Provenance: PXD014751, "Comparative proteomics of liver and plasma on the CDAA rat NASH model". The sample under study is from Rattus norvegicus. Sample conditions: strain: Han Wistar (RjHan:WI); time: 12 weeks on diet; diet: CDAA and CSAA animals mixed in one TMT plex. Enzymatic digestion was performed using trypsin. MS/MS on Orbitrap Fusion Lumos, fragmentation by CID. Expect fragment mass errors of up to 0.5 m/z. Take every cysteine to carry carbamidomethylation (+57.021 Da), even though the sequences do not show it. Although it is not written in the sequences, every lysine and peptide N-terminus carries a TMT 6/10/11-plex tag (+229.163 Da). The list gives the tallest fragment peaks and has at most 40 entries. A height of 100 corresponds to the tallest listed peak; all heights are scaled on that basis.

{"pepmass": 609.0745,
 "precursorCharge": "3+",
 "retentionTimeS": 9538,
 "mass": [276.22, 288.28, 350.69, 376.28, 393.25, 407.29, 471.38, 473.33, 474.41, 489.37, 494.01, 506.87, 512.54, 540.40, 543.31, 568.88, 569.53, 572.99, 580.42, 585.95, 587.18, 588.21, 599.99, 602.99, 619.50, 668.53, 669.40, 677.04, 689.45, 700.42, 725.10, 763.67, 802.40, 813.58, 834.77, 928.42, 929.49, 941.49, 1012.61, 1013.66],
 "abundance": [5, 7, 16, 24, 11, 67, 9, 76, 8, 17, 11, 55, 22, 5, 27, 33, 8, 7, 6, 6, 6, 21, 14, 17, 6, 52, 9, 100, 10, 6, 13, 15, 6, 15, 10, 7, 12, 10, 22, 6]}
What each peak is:
376.28 y1 +K
473.33 y2 +P
588.21 y3 +D
689.45 y4 +T
802.40 y5 +L
1012.61 y7 +PL
506.87 y7 2+
700.42 b2 +KI
350.69 b2 2+
813.58 b3 +I
407.29 b3 2+
512.54 b5 2+ +PL
568.88 b6 2+ +L
619.50 b7 2+ +T
677.04 b8 2+ +D
474.41 y2 M+1
1013.66 y7 M+1
Peptide candidates:
1) KIIPLLTDPK	99%
Precursor error: -2.2 ppm; Backbone bonds with an ion: 7 of 9; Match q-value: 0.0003; Protein: Epoxide hydrolase 1 (Ephx1, P07687); Residues: 159-168; Protein's organism: Rattus norvegicus; Measured neutral mass: 1824.202 Da; Specificity: one end was not made by the enzyme; Residues whose order the peaks leave open: K1-I2, P4-L5